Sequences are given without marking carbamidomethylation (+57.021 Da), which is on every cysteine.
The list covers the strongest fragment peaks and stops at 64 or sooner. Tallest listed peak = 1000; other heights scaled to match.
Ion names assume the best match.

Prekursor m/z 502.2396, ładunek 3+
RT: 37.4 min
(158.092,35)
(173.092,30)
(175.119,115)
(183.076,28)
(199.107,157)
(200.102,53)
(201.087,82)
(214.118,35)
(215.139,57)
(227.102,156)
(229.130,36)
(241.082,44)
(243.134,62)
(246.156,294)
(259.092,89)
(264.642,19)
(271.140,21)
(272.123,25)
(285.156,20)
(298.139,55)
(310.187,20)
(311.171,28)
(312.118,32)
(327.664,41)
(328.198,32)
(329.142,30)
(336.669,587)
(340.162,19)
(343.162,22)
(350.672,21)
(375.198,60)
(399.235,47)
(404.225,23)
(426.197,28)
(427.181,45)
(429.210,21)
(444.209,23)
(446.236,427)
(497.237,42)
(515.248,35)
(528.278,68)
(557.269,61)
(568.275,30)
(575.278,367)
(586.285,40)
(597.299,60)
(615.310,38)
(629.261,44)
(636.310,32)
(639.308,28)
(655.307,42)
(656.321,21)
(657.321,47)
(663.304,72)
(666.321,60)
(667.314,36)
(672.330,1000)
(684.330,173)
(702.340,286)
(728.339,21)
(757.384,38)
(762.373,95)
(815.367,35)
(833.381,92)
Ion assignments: 175.119 [y(1)]; 246.156 [y(2)]; 375.198 [y(3)]; 446.236 [y(4)]; 575.278 [y(5)]; 672.330 [y(6)]; 336.669 [y(6)++]; 328.198 [b(3)]; 399.235 [b(4)]; 528.278 [b(5)]; 264.642 [b(5)++]; 615.310 [b(6)]; 702.340 [b(7)]; 833.381 [b(8)]; 158.092 [y(1)-NH3]; 229.130 [y(2)-NH3]; 429.210 [y(4)-NH3]; 557.269 [y(5)-H2O]; 655.307 [y(6)-NH3]; 327.664 [y(6)-H2O++]; 310.187 [b(3)-H2O]; 311.171 [b(3)-NH3]; 597.299 [b(6)-H2O]; 684.330 [b(7)-H2O]; 343.162 [b(7)-NH3++]; 815.367 [b(8)-H2O]; 173.092 [int. AE-CO]; 183.076 [int. AE-H2O]; 199.107 [int. PE-CO]; 200.102 [int. AQ]; 201.087 [int. AE]; 227.102 [int. PE]; 271.140 [int. AQA]; 272.123 [int. AEA]; 298.139 [int. PEA]; 427.181 [int. PEAE]
First choice: KAQAESSMPEAEAR (99%)
Precursor error: -1.2 ppm
Explained intensity: 81%
Backbone bonds with an ion: 11 of 13
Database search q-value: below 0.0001
Neutral mass: 1503.697 Da
Residues the ladder does not order: K1-Q3
Looks chimeric with: AAAATEAAAEE [z=2] - 214.118 [b(3)]; 285.156 [b(4)]; 515.248 [b(6)]; 586.285 [b(7)]; 657.321 [b(8)]

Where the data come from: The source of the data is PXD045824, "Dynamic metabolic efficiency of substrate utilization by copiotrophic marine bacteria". The study covers Alteromonas macleodii and Ruegeria pomeroyi DSS-3. Sample conditions: strain: DSS-3; material: cells; medium: acetate. The protease here was trypsin. The measurements were made on Orbitrap Fusion.